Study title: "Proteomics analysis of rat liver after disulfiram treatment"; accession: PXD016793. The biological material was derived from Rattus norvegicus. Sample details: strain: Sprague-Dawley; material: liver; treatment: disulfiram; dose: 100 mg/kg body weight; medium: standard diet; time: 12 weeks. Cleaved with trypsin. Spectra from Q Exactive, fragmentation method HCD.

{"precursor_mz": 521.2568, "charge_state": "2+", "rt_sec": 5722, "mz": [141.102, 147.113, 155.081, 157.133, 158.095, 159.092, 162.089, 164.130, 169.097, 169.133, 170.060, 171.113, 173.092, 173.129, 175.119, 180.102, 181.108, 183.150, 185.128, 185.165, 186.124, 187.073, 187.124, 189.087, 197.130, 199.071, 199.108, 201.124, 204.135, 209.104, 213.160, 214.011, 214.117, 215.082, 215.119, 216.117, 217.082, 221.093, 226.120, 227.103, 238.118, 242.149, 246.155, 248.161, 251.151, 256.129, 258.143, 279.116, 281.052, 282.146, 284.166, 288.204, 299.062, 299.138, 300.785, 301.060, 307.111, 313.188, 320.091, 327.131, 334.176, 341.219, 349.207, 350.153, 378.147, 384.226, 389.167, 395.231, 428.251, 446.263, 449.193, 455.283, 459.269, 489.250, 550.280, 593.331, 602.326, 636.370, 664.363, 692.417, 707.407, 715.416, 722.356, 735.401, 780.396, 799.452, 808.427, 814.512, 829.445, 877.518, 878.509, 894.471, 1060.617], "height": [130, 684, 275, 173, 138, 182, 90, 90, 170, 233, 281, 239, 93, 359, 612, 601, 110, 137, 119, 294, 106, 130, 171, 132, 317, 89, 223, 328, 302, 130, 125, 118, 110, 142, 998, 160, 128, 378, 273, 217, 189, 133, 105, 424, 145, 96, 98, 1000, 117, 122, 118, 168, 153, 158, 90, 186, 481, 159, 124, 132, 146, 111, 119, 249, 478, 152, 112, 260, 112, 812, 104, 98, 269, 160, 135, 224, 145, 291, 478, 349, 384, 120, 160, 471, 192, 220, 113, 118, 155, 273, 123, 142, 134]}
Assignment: [Formyl]-MFAAFPTTK
Estimated probability: 0.85
Next best: another sequence or form, 0.15
PTMs: formylation on the N-terminus | Formula: C49H72N10O13S | Monoisotopic mass: 1040.5001 Da | Precursor error: -1.0 ppm | Cleavages seen: 7 of 8 | Order not fixed by the main ion series: M1-F2
Annotation: y1 at 147.113, y2 at 248.161, y3 at 349.207, y4 at 446.263, y5 at 593.331, y6 at 664.363, y7 at 735.401, b2 at 307.111, b3 at 378.147, b4 at 449.193, y4-H2O at 428.251, y4-NH3(2+) at 215.119, a2 at 279.116, a3 at 350.153